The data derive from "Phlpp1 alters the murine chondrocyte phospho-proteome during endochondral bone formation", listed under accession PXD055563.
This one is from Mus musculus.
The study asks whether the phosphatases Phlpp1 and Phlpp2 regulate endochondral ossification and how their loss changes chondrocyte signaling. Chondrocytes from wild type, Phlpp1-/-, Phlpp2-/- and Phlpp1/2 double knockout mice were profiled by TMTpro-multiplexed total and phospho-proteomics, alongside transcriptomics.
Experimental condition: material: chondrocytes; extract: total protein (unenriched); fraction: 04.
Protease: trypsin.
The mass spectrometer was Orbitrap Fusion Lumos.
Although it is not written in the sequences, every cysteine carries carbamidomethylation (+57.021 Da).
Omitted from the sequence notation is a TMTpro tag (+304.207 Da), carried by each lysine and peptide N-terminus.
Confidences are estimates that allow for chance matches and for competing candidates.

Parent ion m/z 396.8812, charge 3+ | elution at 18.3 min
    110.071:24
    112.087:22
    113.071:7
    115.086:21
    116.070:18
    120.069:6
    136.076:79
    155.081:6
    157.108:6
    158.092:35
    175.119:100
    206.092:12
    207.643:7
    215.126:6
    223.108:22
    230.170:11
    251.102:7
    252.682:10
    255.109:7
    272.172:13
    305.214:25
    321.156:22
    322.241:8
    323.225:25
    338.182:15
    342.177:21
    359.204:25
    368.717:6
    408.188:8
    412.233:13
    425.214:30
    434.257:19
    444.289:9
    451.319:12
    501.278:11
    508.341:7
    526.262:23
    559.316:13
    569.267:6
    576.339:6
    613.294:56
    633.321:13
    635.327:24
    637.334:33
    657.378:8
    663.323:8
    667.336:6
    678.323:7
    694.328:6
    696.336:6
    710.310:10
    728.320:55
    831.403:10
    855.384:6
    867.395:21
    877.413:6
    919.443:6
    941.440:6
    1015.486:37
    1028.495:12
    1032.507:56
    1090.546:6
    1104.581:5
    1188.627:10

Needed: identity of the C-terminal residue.
Arginine, written R.

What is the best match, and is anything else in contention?
RDSTSYR (confidence 99%)

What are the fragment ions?
112.09  R-NH3 immonium
136.08  Y immonium
157.11  y1-H2O
158.09  y1-NH3
175.12  y1
305.21  tag ion
321.16  y2-NH3
338.18  y2
408.19  y3-NH3
425.21  y3
526.26  y4
559.32  b2-NH3
576.34  b2
613.29  y5
710.31  y6-H2O
728.32  y6
1188.63  parent

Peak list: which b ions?
b2.

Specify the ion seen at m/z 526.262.
You are looking at y4 at m/z 526.262, which corresponds to the last 4 residues (TSYR), charge 1+.

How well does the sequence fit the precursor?
Calculated m/z 396.8813 implies an error of -0.1 ppm.

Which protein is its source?
Probable ATP-dependent RNA helicase DDX17 (Ddx17, Q501J6), residues 518 to 524.